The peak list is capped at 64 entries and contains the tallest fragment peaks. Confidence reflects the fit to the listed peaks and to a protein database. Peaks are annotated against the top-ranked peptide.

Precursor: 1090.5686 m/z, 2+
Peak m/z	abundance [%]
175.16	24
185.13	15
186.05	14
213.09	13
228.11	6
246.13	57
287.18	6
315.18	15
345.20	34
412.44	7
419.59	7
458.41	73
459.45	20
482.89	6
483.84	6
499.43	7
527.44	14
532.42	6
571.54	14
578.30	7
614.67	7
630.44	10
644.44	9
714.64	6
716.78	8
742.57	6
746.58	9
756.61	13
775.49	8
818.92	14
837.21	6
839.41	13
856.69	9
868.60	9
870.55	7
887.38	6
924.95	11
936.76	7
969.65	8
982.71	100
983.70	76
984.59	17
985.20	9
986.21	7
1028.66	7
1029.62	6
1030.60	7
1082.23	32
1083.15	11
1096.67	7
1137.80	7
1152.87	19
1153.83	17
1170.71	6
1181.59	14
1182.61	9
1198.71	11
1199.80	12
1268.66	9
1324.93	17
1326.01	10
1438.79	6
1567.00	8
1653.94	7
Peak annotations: 982.71 [y9] | 983.70 [y9 13C] | 458.41 [y4] | 246.13 [y2] | 345.20 [y3] | 175.16 [y1] | 459.45 [y4 13C] | 1152.87 [y11] | 1324.93 [y13] | 527.44 [b5] | 1181.59 [b12-NH3] | 571.54 [y5] | 839.41 [b8-NH3] | 756.61 [y7] | 1198.71 [b12] | 1326.01 [y13 13C] | 868.60 [y8-NH3] | 1182.61 [b12-NH3 13C] | 856.69 [b8] | 1567.00 [y15] | 1653.94 [y16] | 499.43 [a5] | 1028.66 [b10] | 1438.79 [y14] | 1170.71 [a12] | 714.64 [a7] | 742.57 [b7]
Candidates:
1. LVGQESQNGDGLPENAILVAR - 99%
Mods: none; Monoisotopic mass: 2179.1233 Da; Cleavages seen: 12 of 20; Protein match: phosphoenolpyruvate--protein phosphotransferase (ptsP, A0A2N9AWY4); Position in protein: 317-337; Taxon: Methylorubrum extorquens; Observed mass: 2179.123 Da; Residues the ladder does not order: L1-E5, G9-D10, G11-L12, P13-E14, N15-A16

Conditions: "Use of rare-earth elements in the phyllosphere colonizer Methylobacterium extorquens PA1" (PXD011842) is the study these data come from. Sample: Methylorubrum extorquens PA1. Conditions of this sample: strain: PA1; material: bacterial cells. The peptides come from proteins digested with trypsin. Mass spectrometer: Orbitrap Fusion. Fragmentation method: HCD. Fragment tolerance: 0.5 m/z.